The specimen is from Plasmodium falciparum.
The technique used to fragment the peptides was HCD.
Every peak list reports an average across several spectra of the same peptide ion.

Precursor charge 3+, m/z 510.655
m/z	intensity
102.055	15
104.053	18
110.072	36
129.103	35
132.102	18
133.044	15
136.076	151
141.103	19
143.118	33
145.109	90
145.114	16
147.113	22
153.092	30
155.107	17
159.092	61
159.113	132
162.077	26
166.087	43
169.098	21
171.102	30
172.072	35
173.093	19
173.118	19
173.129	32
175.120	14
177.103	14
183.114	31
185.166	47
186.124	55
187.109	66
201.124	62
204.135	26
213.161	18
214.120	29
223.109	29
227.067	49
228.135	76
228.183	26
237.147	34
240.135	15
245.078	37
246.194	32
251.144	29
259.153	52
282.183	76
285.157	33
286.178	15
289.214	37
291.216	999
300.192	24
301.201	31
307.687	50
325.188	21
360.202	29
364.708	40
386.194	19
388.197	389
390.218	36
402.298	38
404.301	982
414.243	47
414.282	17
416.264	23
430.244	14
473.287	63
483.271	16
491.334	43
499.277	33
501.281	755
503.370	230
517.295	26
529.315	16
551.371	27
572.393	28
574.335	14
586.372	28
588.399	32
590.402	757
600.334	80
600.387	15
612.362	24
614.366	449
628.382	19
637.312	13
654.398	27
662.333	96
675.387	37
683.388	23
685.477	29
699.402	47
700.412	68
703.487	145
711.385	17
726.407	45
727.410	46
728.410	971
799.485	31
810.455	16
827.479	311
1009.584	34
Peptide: (+144.10)-NEIINVLSVIK(+144.10)
Probability: 99%
Elemental formula: C64[13C]6H124N16[15N]2O19
Monoisotopic mass: 1528.9432 Da
Intensity explained: 78%
Bonds covered: 10 of 10
Ions assigned: y1 (291.216) | y2 (404.301) | b5 (728.410) | y4 (590.402) | b3 (501.281) | b4 (614.366) | b2 (388.197) | b6 (827.479) | y3 (503.370) | y5 (703.487) | internal SV-CO (159.113) | whole tag (145.109) | internal IN (228.135) | internal VLS-H2O (282.183) | a5 (700.412) | internal SV (187.109) | a3 (473.287) | internal LS (201.124) | internal NV-CO (186.124) | b1 (259.153) | internal NVLS (414.243) | internal VL-CO (185.166) | b8-H2O (1009.584) | internal LS-CO (173.129) | a6 (799.485) | internal LS-H2O (183.114) | y5-H2O (685.477) | a2 (360.202) | internal NV (214.120) | y4-H2O (572.393) | a4 (586.372) | internal VLS (300.192) | internal SV-H2O (169.098) | internal VL (213.161) | b5-NH3 (711.385) | b3-H2O (483.271) | b6-NH3 (810.455) | immonium E (102.055)